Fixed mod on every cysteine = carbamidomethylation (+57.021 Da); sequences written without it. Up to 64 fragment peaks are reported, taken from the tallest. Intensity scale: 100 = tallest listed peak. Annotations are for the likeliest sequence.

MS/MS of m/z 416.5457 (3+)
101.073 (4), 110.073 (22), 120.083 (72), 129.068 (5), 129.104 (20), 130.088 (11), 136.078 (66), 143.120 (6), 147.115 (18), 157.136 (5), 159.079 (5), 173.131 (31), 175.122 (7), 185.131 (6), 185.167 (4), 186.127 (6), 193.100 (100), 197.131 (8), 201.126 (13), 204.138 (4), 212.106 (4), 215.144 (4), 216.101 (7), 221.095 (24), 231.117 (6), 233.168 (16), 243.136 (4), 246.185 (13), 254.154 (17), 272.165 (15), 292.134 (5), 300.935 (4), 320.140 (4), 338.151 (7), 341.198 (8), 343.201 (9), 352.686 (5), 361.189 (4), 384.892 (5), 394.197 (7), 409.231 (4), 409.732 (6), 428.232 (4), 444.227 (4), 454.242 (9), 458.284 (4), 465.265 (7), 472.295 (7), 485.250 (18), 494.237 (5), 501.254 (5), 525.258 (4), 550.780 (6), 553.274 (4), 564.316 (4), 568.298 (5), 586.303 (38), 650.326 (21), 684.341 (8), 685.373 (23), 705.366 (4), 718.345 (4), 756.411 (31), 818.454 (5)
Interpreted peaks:
147.12 → y1 +K
553.27 → y4 +NYE
650.33 → y5 +P
394.20 → y6++ +H
494.24 → y8++ +EA
550.78 → y9++ +L
129.10 → y1-H2O
130.09 → y1-NH3
233.17 → a2
320.14 → int. EAH-H2O
338.15 → int. EAH
110.07 → H immonium
120.08 → F immonium
136.08 → Y immonium
Sequence: FLEAHPNYEK (confidence 99%)
Theoretical neutral mass: 1246.5982 Da
Intensity explained: 34%
Cleavages seen: 6 of 9
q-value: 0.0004

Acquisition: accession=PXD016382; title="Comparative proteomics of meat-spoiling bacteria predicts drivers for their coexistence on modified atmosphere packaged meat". The sample: material: bacterial cells; medium: meat simulation medium; time: exponential growth phase. Digested with trypsin. Recorded with HCD fragmentation (instrument: Q Exactive HF-X).